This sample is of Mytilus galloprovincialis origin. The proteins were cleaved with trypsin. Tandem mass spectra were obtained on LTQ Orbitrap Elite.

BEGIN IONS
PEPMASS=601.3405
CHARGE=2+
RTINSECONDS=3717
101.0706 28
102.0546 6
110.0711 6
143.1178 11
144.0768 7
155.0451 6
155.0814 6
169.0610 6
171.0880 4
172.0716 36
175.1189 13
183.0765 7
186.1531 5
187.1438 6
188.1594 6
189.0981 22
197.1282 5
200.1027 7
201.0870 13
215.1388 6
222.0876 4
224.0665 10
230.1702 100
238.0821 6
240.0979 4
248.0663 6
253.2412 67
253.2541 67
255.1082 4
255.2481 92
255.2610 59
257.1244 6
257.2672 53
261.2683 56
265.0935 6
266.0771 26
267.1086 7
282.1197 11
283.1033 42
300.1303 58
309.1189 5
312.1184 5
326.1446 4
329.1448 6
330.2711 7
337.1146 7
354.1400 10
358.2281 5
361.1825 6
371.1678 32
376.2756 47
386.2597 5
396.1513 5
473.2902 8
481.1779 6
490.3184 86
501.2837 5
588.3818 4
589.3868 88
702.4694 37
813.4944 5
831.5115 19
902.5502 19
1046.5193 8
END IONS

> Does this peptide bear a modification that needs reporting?
Yes, it is modified: a TMT 6/10/11-plex tag on K9.

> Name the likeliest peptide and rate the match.
NGQAEIVNK[TMT6plex]
How sure: near certain

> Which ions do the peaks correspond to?
tag ion at 230.1702; y3 at 589.3868; y2 at 490.3184; b3 at 300.1303; y1 at 376.2756; b3-NH3 at 283.1033; y4 at 702.4694; b2 at 172.0716; b4 at 371.1678; immonium Q at 101.0706; y5 at 831.5115; y6 at 902.5502; b3-H2O at 282.1197; b4-NH3 at 354.1400; y2-NH3 at 473.2902; a2 at 144.0768; immonium E at 102.0546; b2-NH3 at 155.0451; int GQA at 257.1244; int QAE at 329.1448